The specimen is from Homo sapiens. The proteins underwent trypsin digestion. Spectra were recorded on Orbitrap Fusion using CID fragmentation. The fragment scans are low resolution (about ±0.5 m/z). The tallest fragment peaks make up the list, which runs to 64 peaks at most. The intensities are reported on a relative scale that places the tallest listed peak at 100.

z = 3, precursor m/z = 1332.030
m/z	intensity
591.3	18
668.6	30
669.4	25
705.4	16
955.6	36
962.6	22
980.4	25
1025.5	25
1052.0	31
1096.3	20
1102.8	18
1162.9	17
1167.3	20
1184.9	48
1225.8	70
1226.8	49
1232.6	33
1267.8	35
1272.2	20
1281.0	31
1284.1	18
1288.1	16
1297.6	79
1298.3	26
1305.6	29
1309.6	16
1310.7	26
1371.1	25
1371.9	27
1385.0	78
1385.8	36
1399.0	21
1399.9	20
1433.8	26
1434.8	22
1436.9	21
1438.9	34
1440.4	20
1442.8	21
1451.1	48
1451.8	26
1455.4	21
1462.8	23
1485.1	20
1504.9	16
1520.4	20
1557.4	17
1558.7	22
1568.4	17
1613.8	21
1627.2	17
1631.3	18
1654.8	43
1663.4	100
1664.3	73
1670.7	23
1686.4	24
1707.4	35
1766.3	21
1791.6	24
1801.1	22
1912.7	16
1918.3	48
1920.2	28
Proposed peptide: [TMT6plex]-ITHSPLTIC[Carbamidomethyl]FPEYTGAN[Deamidated]K[TMT6plex]YDEAASYIQSK[TMT6plex] with an M+1 precursor (0.65); alternatively [TMT6plex]-ITHSPLTIC[Carbamidomethyl]FPEYTGANK[TMT6plex]YDEAASYIQSK[TMT6plex] with an M+2 precursor (0.20)
Protein's organism: Homo sapiens
Annotation under the best match:
591.3 → y3
668.6 → b4
1025.5 → y7
1184.9 → y17^2
1225.8 → y9
1226.8 → y9 13C
1297.6 → y19^2
1371.1 → y20^2
1385.0 → b20^2
1440.4 → b21-H2O^2
1451.1 → y21^2
1485.1 → b22^2
1520.4 → b23^2
1558.7 → y23^2
1663.4 → y25^2
1766.3 → b27^2 or y27-H2O^2